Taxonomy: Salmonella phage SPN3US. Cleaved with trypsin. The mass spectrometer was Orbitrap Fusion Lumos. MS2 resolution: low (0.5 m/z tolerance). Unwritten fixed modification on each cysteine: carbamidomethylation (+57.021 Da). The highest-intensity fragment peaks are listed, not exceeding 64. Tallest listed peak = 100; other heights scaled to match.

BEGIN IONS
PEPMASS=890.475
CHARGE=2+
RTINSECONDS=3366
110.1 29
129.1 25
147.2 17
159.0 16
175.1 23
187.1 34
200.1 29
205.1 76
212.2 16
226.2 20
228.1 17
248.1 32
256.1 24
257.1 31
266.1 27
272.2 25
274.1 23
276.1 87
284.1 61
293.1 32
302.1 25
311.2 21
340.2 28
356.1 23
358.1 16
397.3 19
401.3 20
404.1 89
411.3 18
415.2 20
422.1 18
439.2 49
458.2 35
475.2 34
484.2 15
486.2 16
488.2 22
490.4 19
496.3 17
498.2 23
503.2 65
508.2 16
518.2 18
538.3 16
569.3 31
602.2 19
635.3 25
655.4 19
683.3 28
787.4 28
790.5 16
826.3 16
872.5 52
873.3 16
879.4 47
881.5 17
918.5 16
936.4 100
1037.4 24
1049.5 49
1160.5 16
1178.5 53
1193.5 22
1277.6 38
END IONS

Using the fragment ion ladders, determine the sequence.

The precursor is at m/z 890.475, its charge is 2+, and its neutral mass is 1778.935 Da.

Series: y; read from: C-terminus; start: water plus a proton (19.018):
y1 147.2: +128.2 = K/Q
y2 284.1: +136.9 = H
y3 397.3: +113.2 = L/I
y4 498.2: +100.9 = T
y5 569.3: +71.1 = A
y6 683.3: +114.0 = N
y8 879.4: +196.1 = a gap that fits P + V (order open)
y9 936.4: +57.0 = G
y10 1049.5: +113.1 = L/I
y11 1178.5: +129.0 = E
y12 1277.6: +99.1 = V
MH+ exceeds the last y ion by 502.3, corresponding to an unresolved gap

Take a proton (1.007) as the start and read the b series from the N-terminus:
b2 205.1: +204.1 = a gap that fits F + G, or G + M(+15.99) (order open)
b3 276.1: +71.0 = A
b4 404.1: +128.0 = K/Q
b5 503.2: +99.1 = V
b6 602.2: +99.0 = V

These singly charged ions give only part of the sequence: <gap 204.1>A(K/Q)VVELG<gap 196.1>NATLH(K/Q). Each L may be isoleucine.

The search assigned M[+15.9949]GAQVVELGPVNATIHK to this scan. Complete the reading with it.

M[+15.9949]G weighs 204.057, for the gap of 204.1.
PV weighs 196.121, for the gap of 196.1.
Calculated mass 1778.935 Da; observed 1778.935 Da.

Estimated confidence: 99%
Fragment ions: {"y1 +K": 147.2, "y2 +H": 284.1, "y3 +I": 397.3, "y4 +T": 498.2, "y5 +A": 569.3, "y6 +N": 683.3, "y8 +PV": 879.4, "y9 +G": 936.4, "y10 +L": 1049.5, "y11 +E": 1178.5, "y12 +V": 1277.6, "b2 +M[+15.9949]G": 205.1, "b3 +A": 276.1, "b4 +Q": 404.1, "b5 +V": 503.2, "b6 +V": 602.2, "y1-H2O": 129.1, "y2-H2O": 266.1, "y11-H2O": 1160.5, "b5-NH3": 486.2, "b8-H2O": 826.3, "b12-H2O": 1193.5, "a3": 248.1, "a5": 475.2, "p-H2O(2+)": 881.5, "imm H": 110.1}